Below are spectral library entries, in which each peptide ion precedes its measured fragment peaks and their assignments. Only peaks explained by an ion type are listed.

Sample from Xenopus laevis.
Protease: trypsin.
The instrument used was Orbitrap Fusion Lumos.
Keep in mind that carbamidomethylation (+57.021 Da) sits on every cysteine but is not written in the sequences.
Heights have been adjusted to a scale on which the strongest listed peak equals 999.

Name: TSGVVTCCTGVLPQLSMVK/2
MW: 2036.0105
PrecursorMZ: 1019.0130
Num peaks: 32
129.102 68 y1-H2O
133.043 40 immonium C(cam)
147.112 85 y1
189.087 45 b2
226.118 124 internal PQ
228.097 180 b3-H2O
244.129 63 internal SGV
246.108 282 b3
246.182 50 y2
262.085 74 internal TC
317.182 350 a4
327.166 105 b4-H2O
339.205 89 internal LPQ
345.177 490 b4
377.220 70 y3
416.250 99 a5
426.234 172 b5-H2O
444.245 151 b5
464.254 184 y4
557.275 73 internal PQLSM
577.337 76 y5
656.347 89 internal PQLSMV
802.448 999 y7
915.533 283 y8
1071.622 225 y10
1172.666 204 y11
1332.693 175 y12
1492.726 148 y13
1493.721 177 y13 13C
1593.764 264 y14
1692.851 54 y15
1693.857 95 y15 13C
Assignment confidence: 99%

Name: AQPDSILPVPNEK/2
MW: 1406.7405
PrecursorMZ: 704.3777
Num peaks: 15
147.113 86 y1
183.077 411 b2-NH3
200.103 546 b2
213.088 189 internal PD
300.119 254 internal PDS
413.203 258 internal PDSI
446.269 110 y8-H2O++
469.245 102 y4-H2O
487.251 926 y4
526.287 172 internal PDSIL
604.830 249 y11++
683.372 999 y6
796.456 451 y7
996.581 138 y9
1208.650 523 y11
Assignment confidence: 99%

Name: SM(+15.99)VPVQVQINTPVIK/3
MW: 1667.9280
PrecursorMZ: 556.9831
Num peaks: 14
101.071 939 immonium Q
129.103 182 y1-H2O
130.086 223 y1-NH3
147.113 248 y1
235.074 999 b2
260.198 274 y2
310.215 220 internal PVI
325.187 519 internal PVQ
334.144 920 b3
456.318 684 y4
530.263 662 b5
658.326 586 b6
671.407 579 y6
784.493 603 y7
Assignment confidence: 99%

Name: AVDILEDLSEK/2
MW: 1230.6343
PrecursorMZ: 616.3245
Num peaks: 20
129.102 47 y1-H2O
143.118 999 a2
147.112 77 y1
171.113 457 b2
201.123 231 internal LS
215.102 50 internal VD
227.177 29 internal IL
229.118 65 internal DI
286.140 570 b3
342.201 56 internal DIL
363.187 147 y3
371.229 112 a4
399.226 81 b4
476.272 127 y4
591.298 140 y5
702.331 47 y6-H2O
720.340 294 y6
833.424 541 y7
946.506 160 y8
1061.535 640 y9
Assignment confidence: 99%